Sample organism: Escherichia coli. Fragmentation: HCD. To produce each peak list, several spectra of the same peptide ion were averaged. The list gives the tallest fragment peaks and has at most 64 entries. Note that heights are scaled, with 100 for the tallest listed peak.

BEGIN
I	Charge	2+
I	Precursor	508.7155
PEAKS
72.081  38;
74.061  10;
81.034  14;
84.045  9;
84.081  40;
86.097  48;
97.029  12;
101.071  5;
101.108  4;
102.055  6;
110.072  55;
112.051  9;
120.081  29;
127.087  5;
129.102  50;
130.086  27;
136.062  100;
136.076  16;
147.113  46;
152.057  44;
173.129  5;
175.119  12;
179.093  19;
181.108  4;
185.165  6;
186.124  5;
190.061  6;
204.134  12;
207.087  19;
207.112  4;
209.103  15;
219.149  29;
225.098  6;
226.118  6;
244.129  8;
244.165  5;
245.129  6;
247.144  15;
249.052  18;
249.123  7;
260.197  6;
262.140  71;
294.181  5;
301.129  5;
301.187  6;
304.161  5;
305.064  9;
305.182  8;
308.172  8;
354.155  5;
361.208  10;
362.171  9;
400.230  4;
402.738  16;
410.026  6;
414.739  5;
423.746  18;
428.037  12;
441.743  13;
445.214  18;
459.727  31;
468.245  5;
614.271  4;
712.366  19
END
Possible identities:
* SH[Phospho]PFYTGK: 0.99
PTMs: phosphorylation on H2; Calculated monoisotopic mass: 1015.4164 Da; Share of listed intensity explained: 34%; From protein: Large ribosomal subunit protein bL31B (ykgM, P0A7N1); Residues: 53-60; Species: Escherichia coli; Order not fixed by the main ion series: S1-H2, P3-F4
What each peak is: 147.113 = y1+ +K; 204.134 = y2+ +G; 305.182 = y3+ +T; 468.245 = y4+ +Y; 712.366 = y6+ +PF; 305.064 = b2+ +SH[Phospho]; 129.102 = y1-H2O+; 130.086 = y1-NH3+; 186.124 = y2-H2O+; 459.727 = parent-H3PO4++; 74.061 = imm T; 84.081 = imm K-NH3; 101.108 = imm K; 110.072 = imm H; 120.081 = imm F; 136.076 = imm Y